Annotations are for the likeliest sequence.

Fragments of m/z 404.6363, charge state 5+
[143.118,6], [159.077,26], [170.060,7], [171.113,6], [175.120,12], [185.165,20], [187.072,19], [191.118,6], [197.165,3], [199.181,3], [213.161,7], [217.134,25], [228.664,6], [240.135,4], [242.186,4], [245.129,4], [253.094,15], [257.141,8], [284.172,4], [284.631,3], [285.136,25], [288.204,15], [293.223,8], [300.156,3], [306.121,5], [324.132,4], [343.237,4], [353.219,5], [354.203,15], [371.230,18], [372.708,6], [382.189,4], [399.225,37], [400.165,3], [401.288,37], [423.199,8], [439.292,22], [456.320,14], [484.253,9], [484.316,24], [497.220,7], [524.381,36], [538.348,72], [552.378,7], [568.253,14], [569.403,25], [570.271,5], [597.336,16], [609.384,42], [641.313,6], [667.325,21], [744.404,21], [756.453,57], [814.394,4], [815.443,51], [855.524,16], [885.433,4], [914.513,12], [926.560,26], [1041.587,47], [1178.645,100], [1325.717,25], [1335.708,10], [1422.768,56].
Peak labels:
175.120 y1+ +R
288.204 y2+ +I
401.288 y3+ +L
538.348 y4+ +H
609.384 y5+ +A
756.453 y6+ +F
855.524 y7+ +V
926.560 y8+ +A
1041.587 y9+ +D
1178.645 y10+ +H
1325.717 y11+ +F
1422.768 y12+ +P
242.186 b2+ +IK
371.230 b3+ +E
484.316 b4+ +L
353.219 b3-H2O+
354.203 b3-NH3+
914.513 b16-NH3++
343.237 a3+
456.320 a4+
143.118 internal AV-CO
159.077 internal DA-CO
171.113 internal AV
187.072 internal DA
217.134 internal PF-CO
245.129 internal PF
253.094 internal HD
257.141 internal FH-CO
285.136 internal FH
324.132 internal HDA
382.189 internal PFH
400.165 internal FHD
423.199 internal HDAV
497.220 internal PFHD
568.253 internal PFHDA
667.325 internal PFHDAV
Putative IDs:
1. IKELIPFHDAVFAHLIR (confident, 99%)
Elemental formula: C97H151N25O22; Mass error: -0.7 ppm; Matched intensity: 70%; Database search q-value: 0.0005; From protein: Glycosyltransferase (HWQ14_12990, A0A7H8UGD7); Position in protein: 98-114; Species: Enterobacter cloacae; Measured neutral mass: 2018.145 Da; Order not fixed by the main ion series: I1-K2

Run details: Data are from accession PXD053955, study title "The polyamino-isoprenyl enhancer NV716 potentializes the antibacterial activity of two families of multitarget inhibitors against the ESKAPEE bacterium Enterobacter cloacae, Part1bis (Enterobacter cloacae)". Sample from Enterobacter cloacae. Conditions of this sample: strain: ATCC 23355; material: cell lysate; extract: streptavidin enrichment of click-labelled proteins. Digest: trypsin. Tandem mass spectra were obtained on Q Exactive Plus. Fragment m/z values are singly charged equivalents where a charge could be assigned, and as recorded otherwise.